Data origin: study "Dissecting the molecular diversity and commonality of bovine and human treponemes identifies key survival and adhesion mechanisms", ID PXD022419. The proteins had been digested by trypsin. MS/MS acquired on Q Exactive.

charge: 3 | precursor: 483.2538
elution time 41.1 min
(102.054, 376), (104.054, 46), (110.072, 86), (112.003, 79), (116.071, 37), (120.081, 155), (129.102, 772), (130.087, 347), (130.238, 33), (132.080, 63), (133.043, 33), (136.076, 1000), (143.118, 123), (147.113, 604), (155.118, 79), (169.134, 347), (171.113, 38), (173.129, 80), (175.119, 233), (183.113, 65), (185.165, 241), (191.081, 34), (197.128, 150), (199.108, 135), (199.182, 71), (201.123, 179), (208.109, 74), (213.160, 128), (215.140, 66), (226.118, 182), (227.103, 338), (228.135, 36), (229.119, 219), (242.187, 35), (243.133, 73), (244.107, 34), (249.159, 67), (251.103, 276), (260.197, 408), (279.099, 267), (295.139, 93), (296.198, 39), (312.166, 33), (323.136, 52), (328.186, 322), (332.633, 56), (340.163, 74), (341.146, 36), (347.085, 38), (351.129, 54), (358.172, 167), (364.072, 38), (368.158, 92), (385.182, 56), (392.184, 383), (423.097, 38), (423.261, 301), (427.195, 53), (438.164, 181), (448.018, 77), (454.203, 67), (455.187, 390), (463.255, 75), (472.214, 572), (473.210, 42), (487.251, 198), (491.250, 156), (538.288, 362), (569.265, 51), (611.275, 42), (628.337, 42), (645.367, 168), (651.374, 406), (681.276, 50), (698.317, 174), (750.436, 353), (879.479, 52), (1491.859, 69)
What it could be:
  DKNNPEVIDYLK (prob. 0.99)
Modified residues: none | Molecular formula: C64H102N16O22 | Monoisotopic mass: 1446.7355 Da | Precursor mass error: +2.8 ppm | Matched intensity: 71% | From protein: Protease 2 (ptrB, S5ZKZ4) | Order not shown by the fragments: D1-N3
Fragment annotation:
mz,ion
136.076,imm. Y
129.102,y1-H2O
147.113,y1
472.214,b4
260.197,y2
651.374,y5
455.187,b4-NH3
392.184,internal-IDY
102.054,imm. E
538.288,y4
750.436,y6
130.087,y1-NH3
227.103,b2-NH3
328.186,internal-VID
423.261,y3
251.103,internal-DY-CO
279.099,internal-DY
185.165,internal-VI-CO
229.119,internal-EV
226.118,b2-H2O
201.123,internal-EV-CO
698.317,b6
358.172,b3
491.250,internal-VIDY
213.160,internal-VI
340.163,b3-H2O
454.203,b4-H2O
879.479,y7
569.265,b5
681.276,b6-NH3
341.146,b3-NH3
242.187,y2-H2O